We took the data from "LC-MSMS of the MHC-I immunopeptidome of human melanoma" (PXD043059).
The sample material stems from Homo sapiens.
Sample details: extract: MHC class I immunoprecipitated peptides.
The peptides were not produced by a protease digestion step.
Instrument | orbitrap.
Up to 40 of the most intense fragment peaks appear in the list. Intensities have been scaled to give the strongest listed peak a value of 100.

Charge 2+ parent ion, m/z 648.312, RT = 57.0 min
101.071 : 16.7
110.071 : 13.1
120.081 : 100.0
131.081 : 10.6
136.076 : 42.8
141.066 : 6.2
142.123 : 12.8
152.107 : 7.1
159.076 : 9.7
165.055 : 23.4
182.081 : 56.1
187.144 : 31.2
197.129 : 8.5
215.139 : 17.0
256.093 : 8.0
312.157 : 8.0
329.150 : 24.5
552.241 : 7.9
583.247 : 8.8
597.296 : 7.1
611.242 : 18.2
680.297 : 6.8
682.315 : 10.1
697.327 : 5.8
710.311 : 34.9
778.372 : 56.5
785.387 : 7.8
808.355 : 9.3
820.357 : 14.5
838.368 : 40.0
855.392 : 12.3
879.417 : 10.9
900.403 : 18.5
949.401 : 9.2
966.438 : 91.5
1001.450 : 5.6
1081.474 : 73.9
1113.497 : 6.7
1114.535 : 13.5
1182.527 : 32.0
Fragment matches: y1 (182.081), y6 (778.372), y7 (879.417), y9 (1081.474), y10 (1182.527), b2 (215.139), b10 (1114.535), y10-NH3(2+) (583.247), b2-H2O (197.129), b3-H2O (312.157), a2 (187.144), int PRDLD (597.296), immonium Y (136.076)
Putative peptide: LTDSTPRDLDY (98%)
PTMs: none; Explained intensity: 41%; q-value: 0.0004; Observed mass: 1294.609 Da
Looks chimeric with: GTDAEHVQQFY (2+, m/z 647.79): b2 (159.076), y2 (329.150), b6 (611.242), b7 (710.311), b8 (838.368), b10 (1113.497)